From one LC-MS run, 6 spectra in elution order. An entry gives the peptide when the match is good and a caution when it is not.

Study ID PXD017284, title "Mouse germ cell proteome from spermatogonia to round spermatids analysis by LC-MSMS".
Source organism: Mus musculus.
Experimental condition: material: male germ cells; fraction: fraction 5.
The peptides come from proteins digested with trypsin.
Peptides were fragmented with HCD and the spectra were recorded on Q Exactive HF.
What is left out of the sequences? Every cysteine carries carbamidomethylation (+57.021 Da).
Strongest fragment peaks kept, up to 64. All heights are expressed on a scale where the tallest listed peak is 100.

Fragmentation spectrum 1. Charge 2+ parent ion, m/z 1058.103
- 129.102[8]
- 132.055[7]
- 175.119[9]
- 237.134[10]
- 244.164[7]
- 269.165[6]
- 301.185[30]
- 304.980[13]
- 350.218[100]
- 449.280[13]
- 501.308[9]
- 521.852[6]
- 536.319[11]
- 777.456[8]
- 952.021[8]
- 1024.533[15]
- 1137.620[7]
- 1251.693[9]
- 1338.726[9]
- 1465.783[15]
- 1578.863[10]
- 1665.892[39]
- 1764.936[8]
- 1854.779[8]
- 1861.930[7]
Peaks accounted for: 244.164 -> y2 +PK, 301.185 -> y3 +G, 501.308 -> y5 +SL, 1024.533 -> y9, 1137.620 -> y10 +L, 1465.783 -> y13 +QSL, 1578.863 -> y14 +L, 1665.892 -> y15 +S, 350.218 -> b3 +VLH, 449.280 -> b4 +V, 536.319 -> b5 +S, 777.456 -> b7 +LQ, 129.102 -> y1-H2O, 237.134 -> internal HV
Sequence: VLHVSLQSLLHKEESLGPK via the M+1 peak (confidence 99%)
Molecular formula: C95H160N26O28
Taxon: Mus musculus

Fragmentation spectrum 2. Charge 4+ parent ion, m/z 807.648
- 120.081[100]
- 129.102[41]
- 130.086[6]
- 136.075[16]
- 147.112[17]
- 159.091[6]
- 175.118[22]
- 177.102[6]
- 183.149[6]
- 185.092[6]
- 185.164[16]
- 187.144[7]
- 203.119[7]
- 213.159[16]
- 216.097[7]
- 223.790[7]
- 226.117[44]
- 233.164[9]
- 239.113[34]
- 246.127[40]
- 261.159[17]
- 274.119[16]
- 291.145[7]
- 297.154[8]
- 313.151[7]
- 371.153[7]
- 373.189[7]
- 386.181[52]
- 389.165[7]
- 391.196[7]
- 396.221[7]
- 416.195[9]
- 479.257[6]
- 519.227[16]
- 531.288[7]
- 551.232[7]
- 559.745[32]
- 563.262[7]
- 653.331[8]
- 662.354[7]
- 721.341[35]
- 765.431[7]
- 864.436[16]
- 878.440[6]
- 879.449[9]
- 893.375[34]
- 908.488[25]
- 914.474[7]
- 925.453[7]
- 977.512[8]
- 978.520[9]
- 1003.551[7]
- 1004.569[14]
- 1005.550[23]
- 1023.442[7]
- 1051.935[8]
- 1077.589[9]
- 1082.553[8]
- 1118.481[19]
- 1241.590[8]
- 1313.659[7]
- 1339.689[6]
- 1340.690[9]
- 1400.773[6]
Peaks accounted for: 147.112 -> y1 +K, 531.288 -> y5, 893.375 -> y8 +SCD, 1118.481 -> y10 +PQ, 559.745 -> y10++, 239.113 -> b2 +TH, 386.181 -> b3 +F, 653.331 -> b6 +PLG, 864.436 -> b8 +PN, 129.102 -> y1-H2O, 130.086 -> y1-NH3, 551.232 -> y10-NH3++, 297.154 -> internal PQA, 313.151 -> internal SPQ, 479.257 -> internal PLGPN, 120.081 -> imm F
Sequence: THFPLGPNPFVEKPQAFISPQSCDAQGQK via the M+2 peak (confidence 90%)
Molecular formula: C145H217N39O43S
Taxon: Mus musculus

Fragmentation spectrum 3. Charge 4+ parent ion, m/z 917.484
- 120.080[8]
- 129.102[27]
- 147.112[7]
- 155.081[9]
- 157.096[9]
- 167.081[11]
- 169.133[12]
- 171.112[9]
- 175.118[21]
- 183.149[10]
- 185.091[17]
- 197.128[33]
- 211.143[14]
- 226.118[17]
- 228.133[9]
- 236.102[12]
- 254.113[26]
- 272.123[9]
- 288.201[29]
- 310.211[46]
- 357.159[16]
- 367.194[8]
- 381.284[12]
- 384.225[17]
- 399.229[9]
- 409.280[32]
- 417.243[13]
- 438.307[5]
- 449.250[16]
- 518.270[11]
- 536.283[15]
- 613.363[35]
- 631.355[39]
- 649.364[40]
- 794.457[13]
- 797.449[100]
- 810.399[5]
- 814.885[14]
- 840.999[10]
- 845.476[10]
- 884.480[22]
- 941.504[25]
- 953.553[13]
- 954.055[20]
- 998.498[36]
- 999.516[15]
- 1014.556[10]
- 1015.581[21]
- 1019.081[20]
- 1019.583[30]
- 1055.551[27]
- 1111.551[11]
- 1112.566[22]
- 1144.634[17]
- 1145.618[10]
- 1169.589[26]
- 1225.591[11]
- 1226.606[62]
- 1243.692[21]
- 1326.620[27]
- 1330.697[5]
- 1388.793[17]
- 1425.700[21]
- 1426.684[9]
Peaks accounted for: 175.118 -> y1 +R, 288.201 -> y2 +L, 417.243 -> y3 +E, 613.363 -> y5 +PV, 797.449 -> y7 +PS, 399.229 -> y7++, 884.480 -> y8 +S, 941.504 -> y9 +G, 1055.551 -> y11 +GG, 1112.566 -> y12 +G, 1169.589 -> y13 +G, 1226.606 -> y14 +G, 814.885 -> y18++, 449.250 -> b4, 536.283 -> b5 +S, 649.364 -> b6 +I, 845.476 -> b8 +PV, 1015.581 -> b10 +AV, 1144.634 -> b11 +E, 1243.692 -> b12 +V, 840.999 -> b16++, 953.553 -> b19++ +PGA, 1019.081 -> b20++ +M, 1426.684 -> y16-H2O, 518.270 -> b5-H2O, 631.355 -> b6-H2O, 1145.618 -> b23-H2O++, 171.112 -> a2, 155.081 -> internal PG, 157.096 -> internal PS-CO, 167.081 -> internal PS-H2O, 169.133 -> internal PV-CO, 183.149 -> internal PL-CO, 185.091 -> internal PS, 197.128 -> internal PV, 211.143 -> internal PL, 226.118 -> internal PGA, 254.113 -> internal PSS-H2O, 272.123 -> internal PSS, 310.211 -> internal IPV, 357.159 -> internal PGAM, 438.307 -> internal KPVL, 954.055 -> b19++ M+1, 1019.583 -> b20++ M+1
Sequence: TPLHSIPVAVEVKPVLPGAMPSSMGGGGGGSPSPVELR via the M+2 peak (confidence 99%)
Molecular formula: C161H266N44O49S2
Taxon: Mus musculus

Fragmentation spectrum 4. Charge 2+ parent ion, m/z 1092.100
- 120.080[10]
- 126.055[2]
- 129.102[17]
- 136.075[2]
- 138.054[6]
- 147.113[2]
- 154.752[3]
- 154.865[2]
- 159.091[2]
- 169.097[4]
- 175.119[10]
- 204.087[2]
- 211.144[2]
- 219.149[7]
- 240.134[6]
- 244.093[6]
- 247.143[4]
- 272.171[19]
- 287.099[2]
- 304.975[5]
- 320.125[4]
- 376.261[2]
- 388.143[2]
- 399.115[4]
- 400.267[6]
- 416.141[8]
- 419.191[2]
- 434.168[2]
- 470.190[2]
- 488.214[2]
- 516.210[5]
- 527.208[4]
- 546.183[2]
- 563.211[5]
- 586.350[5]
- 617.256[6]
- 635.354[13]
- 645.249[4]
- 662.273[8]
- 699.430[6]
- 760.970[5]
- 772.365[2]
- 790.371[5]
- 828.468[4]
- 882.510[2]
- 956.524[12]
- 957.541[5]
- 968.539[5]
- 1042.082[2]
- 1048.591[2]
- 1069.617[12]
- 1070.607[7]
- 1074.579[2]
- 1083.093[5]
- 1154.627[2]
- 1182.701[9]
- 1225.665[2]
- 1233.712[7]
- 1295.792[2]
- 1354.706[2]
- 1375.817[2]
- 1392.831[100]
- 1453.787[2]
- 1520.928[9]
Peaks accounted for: 175.119 -> y1 +R, 272.171 -> y2 +P, 400.267 -> y3 +K, 586.350 -> y4 +W, 699.430 -> y5 +L, 828.468 -> y6 +E, 956.524 -> y7 +Q, 1069.617 -> y8 +I, 1182.701 -> y9 +L, 1295.792 -> y10 +L, 1392.831 -> y11 +P, 1520.928 -> y12 +K, 760.970 -> y12++, 882.510 -> y14++ +NE, 968.539 -> y16++ +GD, 1042.082 -> y17++ +F, 247.143 -> b2 +VF, 419.191 -> b4 +GD, 662.273 -> b6 +NE, 790.371 -> b7 +K, 1375.817 -> y11-NH3, 516.210 -> b5-NH3, 645.249 -> b6-NH3, 772.365 -> b7-H2O, 219.149 -> a2, 1083.093 -> parent-NH3++, 211.144 -> internal PL, 244.093 -> internal NE, 287.099 -> internal GDN, 320.125 -> internal FGD, 416.141 -> internal GDNE, 434.168 -> internal FGDN, 120.080 -> imm F, 159.091 -> imm W
Sequence: VFGDNEKPLLIQELWKPR via the M+1 peak (confidence 99%)
Molecular formula: C102H160N26O27
Taxon: Mus musculus

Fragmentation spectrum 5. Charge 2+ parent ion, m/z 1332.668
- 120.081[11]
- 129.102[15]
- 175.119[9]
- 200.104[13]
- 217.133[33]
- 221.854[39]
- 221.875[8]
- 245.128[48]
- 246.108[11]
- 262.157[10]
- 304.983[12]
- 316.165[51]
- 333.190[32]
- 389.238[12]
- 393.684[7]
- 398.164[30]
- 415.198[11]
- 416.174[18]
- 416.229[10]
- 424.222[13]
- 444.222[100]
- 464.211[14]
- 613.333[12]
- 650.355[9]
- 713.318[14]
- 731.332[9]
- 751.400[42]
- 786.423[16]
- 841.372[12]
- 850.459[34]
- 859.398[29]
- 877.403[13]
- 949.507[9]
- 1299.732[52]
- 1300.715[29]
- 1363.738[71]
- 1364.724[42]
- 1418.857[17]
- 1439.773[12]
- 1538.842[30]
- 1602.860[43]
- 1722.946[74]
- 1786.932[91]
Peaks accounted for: 389.238 -> y3 +LEK, 650.355 -> y5 +NF, 751.400 -> y6 +T, 850.459 -> y7 +V, 1363.738 -> y12, 1602.860 -> y15 +PAA, 1786.932 -> y17 +PS, 246.108 -> b3 +SGT, 877.403 -> b9, 129.102 -> y1-H2O, 1299.732 -> y12-CH4SO, 1722.946 -> y17-CH4SO, 949.507 -> y18-NH3++, 416.174 -> b5-H2O, 731.332 -> b8-H2O, 859.398 -> b9-H2O, 316.165 -> internal PFA, 415.198 -> internal PGM(ox)L, 444.222 -> internal PFAQ, 613.333 -> internal PGM(ox)LVV, 120.081 -> imm F
Sequence: SGTSTPFAQPSPAAPGM(ox)LVVTNFLEK via the M+1 peak (confidence 75%); SGTSTPFAQPSPAAP(ox)GMLVVTNFLEK via the M+1 peak (confidence 15%)

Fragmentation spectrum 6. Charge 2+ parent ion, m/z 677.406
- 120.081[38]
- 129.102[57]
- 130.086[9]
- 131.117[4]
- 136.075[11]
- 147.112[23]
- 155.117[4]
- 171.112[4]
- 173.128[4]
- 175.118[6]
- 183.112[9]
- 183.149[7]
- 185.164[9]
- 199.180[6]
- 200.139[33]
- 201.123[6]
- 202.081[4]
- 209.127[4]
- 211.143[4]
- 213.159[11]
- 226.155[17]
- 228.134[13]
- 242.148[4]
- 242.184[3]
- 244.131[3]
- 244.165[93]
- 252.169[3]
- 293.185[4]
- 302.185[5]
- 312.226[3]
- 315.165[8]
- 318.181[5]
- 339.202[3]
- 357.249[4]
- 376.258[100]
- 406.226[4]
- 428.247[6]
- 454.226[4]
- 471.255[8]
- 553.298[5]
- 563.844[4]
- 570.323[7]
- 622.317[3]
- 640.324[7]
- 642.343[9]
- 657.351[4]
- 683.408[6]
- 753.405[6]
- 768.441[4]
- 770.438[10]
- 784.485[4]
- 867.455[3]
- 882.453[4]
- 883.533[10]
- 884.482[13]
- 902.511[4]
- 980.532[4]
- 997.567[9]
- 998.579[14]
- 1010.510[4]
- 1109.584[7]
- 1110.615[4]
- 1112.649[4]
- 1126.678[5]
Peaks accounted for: 147.112 -> y1 +K, 244.165 -> y2 +P, 357.249 -> y3 +I, 784.485 -> y7, 998.579 -> y9 +DV, 1126.678 -> y10 +K, 563.844 -> y10++, 228.134 -> b2 +NL, 471.255 -> b4 +KD, 570.323 -> b5 +V, 683.408 -> b6 +L, 770.438 -> b7 +S, 884.482 -> b8 +N, 997.567 -> b9 +L, 129.102 -> y1-H2O, 130.086 -> y1-NH3, 226.155 -> y2-H2O, 339.202 -> b3-NH3, 454.226 -> b4-NH3, 553.298 -> b5-NH3, 753.405 -> b7-NH3, 867.455 -> b8-NH3, 980.532 -> b9-NH3, 200.139 -> a2, 173.128 -> internal LS-CO, 183.112 -> internal LS-H2O, 183.149 -> internal IP-CO, 185.164 -> internal VL-CO, 201.123 -> internal LS, 202.081 -> internal SN, 211.143 -> internal IP, 213.159 -> internal VL, 242.184 -> internal LK, 244.131 -> internal KD, 315.165 -> internal LSN, 428.247 -> internal LSNL
Sequence: NLKDVLSNLIPK (confidence 99%)
Molecular formula: C61H108N16O18
Taxon: Mus musculus
Peptide ends: one end was not made by the enzyme